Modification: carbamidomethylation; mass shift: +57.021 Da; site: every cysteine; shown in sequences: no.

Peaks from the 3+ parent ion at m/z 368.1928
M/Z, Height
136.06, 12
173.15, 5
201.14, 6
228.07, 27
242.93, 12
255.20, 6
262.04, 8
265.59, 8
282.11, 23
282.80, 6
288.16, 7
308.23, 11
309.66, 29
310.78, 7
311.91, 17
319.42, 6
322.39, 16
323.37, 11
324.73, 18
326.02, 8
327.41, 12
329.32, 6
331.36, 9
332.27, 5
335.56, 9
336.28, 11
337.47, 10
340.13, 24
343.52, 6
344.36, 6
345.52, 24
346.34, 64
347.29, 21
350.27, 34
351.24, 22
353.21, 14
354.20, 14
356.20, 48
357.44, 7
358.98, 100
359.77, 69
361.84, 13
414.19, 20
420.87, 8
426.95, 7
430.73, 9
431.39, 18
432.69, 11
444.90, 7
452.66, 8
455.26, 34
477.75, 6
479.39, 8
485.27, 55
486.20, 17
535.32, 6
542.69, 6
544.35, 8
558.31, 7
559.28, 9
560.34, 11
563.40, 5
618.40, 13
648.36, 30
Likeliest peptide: RGEAAYVISH
Confidence in the match: almost certain
Could also be: none
Modifications: none | Calculated monoisotopic mass: 1101.5567 Da | Mass error: -0.1 ppm | Intensity explained: 29% | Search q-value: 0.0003 | Source protein: Aspartate carbamoyltransferase catalytic subunit (pyrB, P05654) | Order taken from the database: R1-A4, S9-H10
Fragment assignments: y3 (356.20); y4 (455.26); y5 (618.40); y5++ (309.66); y6++ (345.52); b4 (414.19); b5 (485.27); b6 (648.36); b6++ (324.73); b8++ (430.73); imm. Y (136.06); b5 M+1 (486.20)

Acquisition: Material from Bacillus subtilis subsp. subtilis str. 168 was analysed. Recorded for this sample: strain: 168 trp+; material: cells; extract: Lys-C digest; method: LTQ Orbitrap Elite, CID. Fragmentation = CID. Fragment m/z values are accurate only to about 0.5.